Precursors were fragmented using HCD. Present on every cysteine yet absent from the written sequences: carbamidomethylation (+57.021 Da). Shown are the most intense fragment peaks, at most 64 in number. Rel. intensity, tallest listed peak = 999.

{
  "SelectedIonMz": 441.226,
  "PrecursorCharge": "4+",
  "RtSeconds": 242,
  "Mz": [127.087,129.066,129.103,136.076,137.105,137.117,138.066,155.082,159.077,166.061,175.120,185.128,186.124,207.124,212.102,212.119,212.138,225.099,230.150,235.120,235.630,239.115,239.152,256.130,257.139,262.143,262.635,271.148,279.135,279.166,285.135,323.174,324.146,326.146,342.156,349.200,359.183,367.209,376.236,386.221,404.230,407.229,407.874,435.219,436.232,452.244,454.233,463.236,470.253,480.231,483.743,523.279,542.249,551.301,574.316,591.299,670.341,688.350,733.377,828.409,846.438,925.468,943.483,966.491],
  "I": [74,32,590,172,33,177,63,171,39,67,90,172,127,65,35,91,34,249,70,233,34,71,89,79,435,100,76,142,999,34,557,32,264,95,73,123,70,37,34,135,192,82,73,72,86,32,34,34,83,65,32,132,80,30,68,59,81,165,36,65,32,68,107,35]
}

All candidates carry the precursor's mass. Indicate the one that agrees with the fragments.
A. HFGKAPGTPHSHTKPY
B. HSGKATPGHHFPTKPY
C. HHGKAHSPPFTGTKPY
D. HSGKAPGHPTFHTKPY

A = HFGKAPGTPHSHTKPY. Matched b and y ions stand at 12 for A, 3 for B, 3 for C and 5 for D.

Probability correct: 0.99
Identified fragments:
mz,ion
127.087,internal PG-28
136.076,imm(Y)
155.082,internal PG
159.077,internal GT
186.124,internal GK
207.124,internal PH-28
212.138,internal TK-18
225.099,internal HS
230.150,internal TK
235.120,internal PH
235.630,b4^2
239.115,internal HT
256.130,internal PGT
257.139,a2
262.143,b5-18^2
262.635,b5-17^2
271.148,b5^2
279.135,y2
285.135,b2
323.174,y5^2
324.146,b3-18
326.146,internal SHT
342.156,b3
349.200,internal HTK-18
367.209,internal HTK
404.230,internal FGKA
407.229,y3
407.874,y11^3
435.219,y7^2
452.244,b4-18
470.253,b4
483.743,y8^2
523.279,b5-18
688.350,internal PHSHTK
733.377,b14-18^2
966.491,y8